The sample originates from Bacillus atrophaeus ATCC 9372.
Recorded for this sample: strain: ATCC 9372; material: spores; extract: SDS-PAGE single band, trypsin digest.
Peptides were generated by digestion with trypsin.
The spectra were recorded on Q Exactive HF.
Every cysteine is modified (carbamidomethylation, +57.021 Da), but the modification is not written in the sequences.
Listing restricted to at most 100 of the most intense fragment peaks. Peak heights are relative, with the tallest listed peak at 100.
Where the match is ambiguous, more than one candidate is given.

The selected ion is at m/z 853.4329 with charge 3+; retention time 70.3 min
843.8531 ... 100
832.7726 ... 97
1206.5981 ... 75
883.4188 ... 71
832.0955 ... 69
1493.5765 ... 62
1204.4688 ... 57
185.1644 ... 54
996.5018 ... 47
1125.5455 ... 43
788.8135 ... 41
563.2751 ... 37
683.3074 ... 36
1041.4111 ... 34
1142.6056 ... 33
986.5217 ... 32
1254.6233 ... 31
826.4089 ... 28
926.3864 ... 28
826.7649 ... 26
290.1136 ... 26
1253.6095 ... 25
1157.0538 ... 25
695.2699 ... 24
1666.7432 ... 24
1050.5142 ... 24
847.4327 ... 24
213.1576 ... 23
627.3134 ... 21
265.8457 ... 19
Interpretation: RPNTDELGLEQVGVEM(ox)TDRGVVK 90%
PTMs: oxidation on M16
Error: -1.5 ppm
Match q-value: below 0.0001
Taxon: Bacillus atrophaeus
Ion assignments: b10 2+ (563.2751) | b11 2+ (627.3134) | b7 (826.4089) | p-CH4SO 3+ (832.0955) | p-H2O 3+ (847.4327) | b8 (883.4188) | y9-CH4SO (986.5217) | b9 (996.5018) | y9 (1050.5142) | b10 (1125.5455) | y11-CH4SO (1142.6056) | b21 2+ (1157.0538) | y11 (1206.5981) | b11 (1253.6095) | b11 isotope (1254.6233)